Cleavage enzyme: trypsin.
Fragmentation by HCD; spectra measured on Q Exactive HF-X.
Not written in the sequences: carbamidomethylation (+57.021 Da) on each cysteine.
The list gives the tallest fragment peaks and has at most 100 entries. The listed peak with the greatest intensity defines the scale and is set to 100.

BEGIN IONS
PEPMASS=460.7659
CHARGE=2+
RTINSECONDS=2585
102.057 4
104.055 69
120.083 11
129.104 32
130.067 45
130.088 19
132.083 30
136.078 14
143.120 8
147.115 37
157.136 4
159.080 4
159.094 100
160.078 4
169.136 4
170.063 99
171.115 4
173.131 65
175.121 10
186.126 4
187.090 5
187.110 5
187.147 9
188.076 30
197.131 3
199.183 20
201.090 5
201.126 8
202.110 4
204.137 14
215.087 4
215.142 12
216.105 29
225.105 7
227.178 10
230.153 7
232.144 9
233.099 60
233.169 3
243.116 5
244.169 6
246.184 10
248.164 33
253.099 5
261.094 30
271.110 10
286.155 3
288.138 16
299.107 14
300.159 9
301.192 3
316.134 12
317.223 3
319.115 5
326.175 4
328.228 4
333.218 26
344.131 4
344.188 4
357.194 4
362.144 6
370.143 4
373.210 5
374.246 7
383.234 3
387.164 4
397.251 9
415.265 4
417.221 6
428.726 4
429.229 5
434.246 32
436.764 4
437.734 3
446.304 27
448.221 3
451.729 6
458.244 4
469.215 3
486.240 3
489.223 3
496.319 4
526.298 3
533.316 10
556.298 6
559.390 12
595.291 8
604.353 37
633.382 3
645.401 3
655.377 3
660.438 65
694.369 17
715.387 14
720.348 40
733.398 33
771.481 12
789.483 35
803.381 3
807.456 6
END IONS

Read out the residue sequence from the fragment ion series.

Precursor m/z 460.7659, charge 2+, neutral mass 919.517 Da.

The y ions, taken from the C-terminus, build up from water plus a proton (19.018):
y1 147.115: +128.097 = K
y2 246.184: +99.069 = V
y3 333.218: +87.034 = S
y4 446.304: +113.086 = L/I
y5 559.390: +113.086 = L/I
y6 660.438: +101.048 = T
y7 789.483: +129.045 = E
From the last y ion to the whole peptide (MH+): 131.04 = M

For the b series, read from the N-terminus and start from a proton (1.007):
b2 261.094: +260.087 = a gap that may be E + M (this step gives no order)
b3 362.144: +101.050 = T

Record: peptide METILSVK, matched; mass 919.505 Da, calculated. The masses do not tell L from I, so that choice is not read from the ladders.

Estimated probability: 0.99
Peaks accounted for: 147.115 = y1 +K, 246.184 = y2 +V, 333.218 = y3 +S, 446.304 = y4 +L, 559.390 = y5 +I, 660.438 = y6 +T, 789.483 = y7 +E, 261.094 = b2 +ME, 362.144 = b3 +T, 129.104 = y1-H2O, 130.088 = y1-NH3, 215.142 = y4-NH3(2+), 344.131 = b3-H2O, 233.099 = a2, 326.175 = internal ETI-H2O, 328.228 = internal TIL, 344.188 = internal ETI, 102.057 = imm E, 104.055 = imm M
Probably co-isolated: WEAVWTK/2 at m/z 460.24, with 248.164 = y2, 316.134 = b2, 434.246 = y3, 486.240 = b4, 533.316 = y4, 604.353 = y5, 733.398 = y6